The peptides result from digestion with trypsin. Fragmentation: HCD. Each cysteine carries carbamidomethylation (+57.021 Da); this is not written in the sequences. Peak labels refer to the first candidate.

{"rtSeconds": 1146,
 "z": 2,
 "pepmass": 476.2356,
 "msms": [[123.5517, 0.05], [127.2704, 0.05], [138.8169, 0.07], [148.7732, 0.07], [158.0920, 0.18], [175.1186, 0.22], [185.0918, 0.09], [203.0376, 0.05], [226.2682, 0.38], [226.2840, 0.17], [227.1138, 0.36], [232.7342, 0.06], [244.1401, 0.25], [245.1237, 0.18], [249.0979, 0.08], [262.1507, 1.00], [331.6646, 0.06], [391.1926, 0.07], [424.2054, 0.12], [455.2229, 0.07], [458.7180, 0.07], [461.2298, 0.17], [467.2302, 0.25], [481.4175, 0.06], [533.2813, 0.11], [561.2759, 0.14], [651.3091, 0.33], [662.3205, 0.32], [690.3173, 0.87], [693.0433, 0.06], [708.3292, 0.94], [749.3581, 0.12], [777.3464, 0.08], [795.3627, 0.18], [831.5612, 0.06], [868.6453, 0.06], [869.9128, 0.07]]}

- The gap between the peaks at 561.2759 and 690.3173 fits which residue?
  With a residue mass of 129.0426, glutamate (E) matches the gap of 129.0414.

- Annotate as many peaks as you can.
  y(1)-NH3 158.09; y(1) 175.12; b(2)-NH3 227.11; b(2) 244.14; y(2)-NH3 245.12; y(2) 262.15; y(3) 391.19; y(7)-NH3^2 424.21; p-H2O^2 467.23; a(5) 533.28; b(5) 561.28; y(5) 651.31; a(6) 662.32; b(6) 690.32; y(6) 708.33; a(7) 749.36; b(7) 777.35

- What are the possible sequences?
  SRGPYESR
Confidence: secure

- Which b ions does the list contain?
  b2, b5, b6 and b7.

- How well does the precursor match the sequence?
  With a calculated m/z of 476.2358, the error comes to -0.4 ppm.

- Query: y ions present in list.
  y1, y2, y3, y5 and y6.

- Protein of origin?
  Hornerin (HRNR, Q86YZ3, Homo sapiens), residues 1270 to 1277.